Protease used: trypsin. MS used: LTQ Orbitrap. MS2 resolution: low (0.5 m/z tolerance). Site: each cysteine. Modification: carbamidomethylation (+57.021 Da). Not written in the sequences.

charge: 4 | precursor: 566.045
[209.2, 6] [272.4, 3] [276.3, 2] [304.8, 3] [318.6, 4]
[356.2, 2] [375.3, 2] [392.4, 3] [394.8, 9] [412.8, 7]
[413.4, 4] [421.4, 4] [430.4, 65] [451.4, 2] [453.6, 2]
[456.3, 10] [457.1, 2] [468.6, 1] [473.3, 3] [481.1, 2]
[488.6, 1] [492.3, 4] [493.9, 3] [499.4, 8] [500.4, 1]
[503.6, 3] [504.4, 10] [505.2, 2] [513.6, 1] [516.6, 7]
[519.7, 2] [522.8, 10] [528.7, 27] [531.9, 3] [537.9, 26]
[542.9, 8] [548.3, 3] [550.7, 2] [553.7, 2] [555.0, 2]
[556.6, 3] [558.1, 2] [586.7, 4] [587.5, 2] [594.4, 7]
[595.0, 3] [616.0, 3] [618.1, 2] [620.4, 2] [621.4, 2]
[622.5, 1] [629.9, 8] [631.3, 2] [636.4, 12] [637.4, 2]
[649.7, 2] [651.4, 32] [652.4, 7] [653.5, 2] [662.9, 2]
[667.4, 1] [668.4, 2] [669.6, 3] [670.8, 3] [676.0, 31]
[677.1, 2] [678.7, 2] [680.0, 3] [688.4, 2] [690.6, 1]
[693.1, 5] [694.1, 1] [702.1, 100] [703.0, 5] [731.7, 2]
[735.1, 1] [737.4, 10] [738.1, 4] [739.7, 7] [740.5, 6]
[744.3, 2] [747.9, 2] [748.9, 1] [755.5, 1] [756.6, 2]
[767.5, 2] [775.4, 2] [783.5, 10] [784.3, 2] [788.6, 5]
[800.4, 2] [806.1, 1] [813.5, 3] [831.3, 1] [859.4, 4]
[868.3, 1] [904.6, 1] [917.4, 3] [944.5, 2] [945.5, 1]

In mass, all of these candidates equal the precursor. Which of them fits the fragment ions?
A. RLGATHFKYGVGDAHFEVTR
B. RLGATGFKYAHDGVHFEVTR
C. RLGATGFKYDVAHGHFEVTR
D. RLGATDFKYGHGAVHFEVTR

A fits best.

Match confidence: near certain, 99%
Annotation: 375.3 -> y(3)+, 394.8 -> y(6)++, 430.4 -> y(7)++, 456.3 -> b(8)++, 499.4 -> b(5)+, 500.4 -> b(5)+ isotope, 504.4 -> y(4)+, 505.2 -> y(4)+ isotope, 537.9 -> b(9)++ or b(15)+++, 542.9 -> y(14)+++, 594.4 -> y(11)++, 629.9 -> b(17)+++, 636.4 -> b(6)+, 637.4 -> b(6)+ isotope, 651.4 -> y(5)+, 652.4 -> y(5)+ isotope, 676.0 -> y(12)++, 702.1 -> b(13)++, 737.4 -> b(14)++, 783.5 -> b(7)+, 784.3 -> b(7)+ isotope, 788.6 -> y(6)+, 813.5 -> y(14)++, 859.4 -> y(7)+